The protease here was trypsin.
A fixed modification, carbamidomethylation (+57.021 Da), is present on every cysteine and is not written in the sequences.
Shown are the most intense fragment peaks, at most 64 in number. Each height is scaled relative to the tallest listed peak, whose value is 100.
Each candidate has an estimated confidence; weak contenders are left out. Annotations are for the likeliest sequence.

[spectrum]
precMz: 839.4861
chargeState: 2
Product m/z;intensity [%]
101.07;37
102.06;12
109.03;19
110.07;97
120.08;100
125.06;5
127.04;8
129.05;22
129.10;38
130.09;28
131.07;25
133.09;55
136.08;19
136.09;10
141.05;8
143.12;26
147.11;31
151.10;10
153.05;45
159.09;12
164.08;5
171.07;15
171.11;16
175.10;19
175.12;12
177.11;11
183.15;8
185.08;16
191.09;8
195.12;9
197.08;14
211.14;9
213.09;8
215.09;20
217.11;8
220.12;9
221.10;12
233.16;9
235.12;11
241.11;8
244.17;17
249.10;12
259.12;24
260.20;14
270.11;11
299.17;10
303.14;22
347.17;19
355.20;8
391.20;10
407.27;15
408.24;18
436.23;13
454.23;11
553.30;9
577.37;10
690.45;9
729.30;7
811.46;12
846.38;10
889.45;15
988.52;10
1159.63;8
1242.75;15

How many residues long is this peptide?
Number of residues: 16.

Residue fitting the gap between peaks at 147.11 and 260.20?
The interval measures 113.09 and matches leucine or isoleucine (L/I), residue mass 113.08.

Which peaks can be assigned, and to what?
147.11: y1; 260.20: y2; 407.27: y3; 577.37: y5; 690.45: y6; 1242.75: y12; 171.11: b2; 299.17: b3; 436.23: b4; 889.45: b9; 988.52: b10; 129.10: y1-H2O; 130.09: y1-NH3; 143.12: a2; 408.24: a4; 270.11: int. PDG; 454.23: int. PDGLA; 553.30: int. PDGLAV; 101.07: imm Q; 110.07: imm H; 120.08: imm F

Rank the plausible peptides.
1. AVQHPDGLAVLGIFLK	99%

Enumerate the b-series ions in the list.
b2, b3, b4, b9 and b10.

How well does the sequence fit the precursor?
The m/z should be 839.4880 in theory, so the error is -2.2 ppm.

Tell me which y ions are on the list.
y1, y2, y3, y5, y6 and y12.